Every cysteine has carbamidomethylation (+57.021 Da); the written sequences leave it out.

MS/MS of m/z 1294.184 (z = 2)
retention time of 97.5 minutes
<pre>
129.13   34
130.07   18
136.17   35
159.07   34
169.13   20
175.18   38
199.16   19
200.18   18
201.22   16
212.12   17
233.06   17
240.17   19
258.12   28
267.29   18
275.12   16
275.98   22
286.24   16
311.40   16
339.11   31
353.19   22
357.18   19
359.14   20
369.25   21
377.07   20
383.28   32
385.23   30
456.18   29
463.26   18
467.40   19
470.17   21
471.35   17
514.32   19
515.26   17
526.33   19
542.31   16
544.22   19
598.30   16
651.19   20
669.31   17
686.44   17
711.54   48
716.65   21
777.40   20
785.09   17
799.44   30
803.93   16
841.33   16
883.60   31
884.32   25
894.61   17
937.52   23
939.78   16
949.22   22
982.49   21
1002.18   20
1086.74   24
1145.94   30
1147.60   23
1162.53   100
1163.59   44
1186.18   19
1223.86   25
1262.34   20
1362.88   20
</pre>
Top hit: VVVSALDDIAIETVPQPEPGPGEVR - 0.90
Modifications: none; Molecular formula: C114H187N29O39; Bonds covered: 9 of 24; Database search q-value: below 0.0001; Protein match: Oxidoreductase, zinc-binding dehydrogenase family protein (MSMEG_3603, A0QYB8)
Matched peaks: y1 at 175.18, b2 at 199.16, a4 at 357.18, b4 at 385.23, b5 at 456.18, y7 at 711.54, b8 at 799.44, b9-H2O at 894.61, y9 at 937.52, y22(2+) at 1145.94, y11 at 1162.53, y11 13C at 1163.59

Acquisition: The sample derives from Mycolicibacterium smegmatis. The sample: material: whole cells; medium: Middlebrook 7H9; time: mid-exponential phase (OD600 0.8); genotype: wild type. The protease used was trypsin. Spectra from Orbitrap Fusion. Low-resolution MS/MS; allow 0.5 m/z on fragment masses.